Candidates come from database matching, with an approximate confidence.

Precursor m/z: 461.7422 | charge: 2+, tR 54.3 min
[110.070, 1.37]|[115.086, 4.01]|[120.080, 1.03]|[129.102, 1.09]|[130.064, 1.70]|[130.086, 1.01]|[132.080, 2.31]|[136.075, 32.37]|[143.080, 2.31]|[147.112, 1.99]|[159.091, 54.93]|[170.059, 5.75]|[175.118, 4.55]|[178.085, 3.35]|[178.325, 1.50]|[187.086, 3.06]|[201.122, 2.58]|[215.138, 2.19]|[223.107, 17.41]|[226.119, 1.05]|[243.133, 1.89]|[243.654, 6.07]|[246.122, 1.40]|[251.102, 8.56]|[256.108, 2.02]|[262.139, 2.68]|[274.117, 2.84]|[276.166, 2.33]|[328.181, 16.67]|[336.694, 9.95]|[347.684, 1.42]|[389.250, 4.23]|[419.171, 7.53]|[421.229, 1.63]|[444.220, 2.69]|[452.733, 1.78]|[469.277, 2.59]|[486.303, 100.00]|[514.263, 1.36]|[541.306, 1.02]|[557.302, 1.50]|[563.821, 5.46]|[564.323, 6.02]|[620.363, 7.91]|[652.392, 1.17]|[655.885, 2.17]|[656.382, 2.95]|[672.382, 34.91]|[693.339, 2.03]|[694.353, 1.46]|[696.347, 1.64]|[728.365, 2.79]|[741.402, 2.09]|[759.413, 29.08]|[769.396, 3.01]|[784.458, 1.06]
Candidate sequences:
  YSWPLTR 99%
Modifications: none
Molecular formula: C44H63N11O11
Calculated monoisotopic mass: 921.4709 Da
Precursor error: -1.1 ppm
Bonds covered: 6 of 6
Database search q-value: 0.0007
Observed mass: 921.470 Da
Order not fixed by the main ion series: none
Fragment annotation:
* 175.118 = y1
* 276.166 = y2
* 389.250 = y3
* 486.303 = y4
* 243.654 = y4^2
* 672.382 = y5
* 336.694 = y5^2
* 759.413 = y6
* 251.102 = b2
* 469.277 = y4-NH3
* 328.181 = y5-NH3^2
* 741.402 = y6-H2O
* 419.171 = b3-H2O
* 223.107 = a2
* 452.733 = p-H2O^2
* 215.138 = internal-LT
* 246.122 = internal-SW-CO
* 256.108 = internal-SW-H2O
* 274.117 = internal-SW
* 136.075 = imm Y
* 159.091 = imm W

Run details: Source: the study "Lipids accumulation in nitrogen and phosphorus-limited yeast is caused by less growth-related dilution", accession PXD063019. Species in the dataset: Yarrowia lipolytica and Rhodotorula toruloides. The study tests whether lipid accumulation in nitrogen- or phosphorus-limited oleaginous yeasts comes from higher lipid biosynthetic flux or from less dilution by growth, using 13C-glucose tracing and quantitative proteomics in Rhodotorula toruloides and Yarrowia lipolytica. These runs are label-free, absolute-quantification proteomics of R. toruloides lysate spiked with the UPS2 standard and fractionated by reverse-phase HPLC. Sample conditions: strain: IFO0880; material: cells; method: label-free data-dependent acquisition, Orbitrap Fusion Lumos. Proteins were digested with trypsin. The spectra were recorded with HCD fragmentation.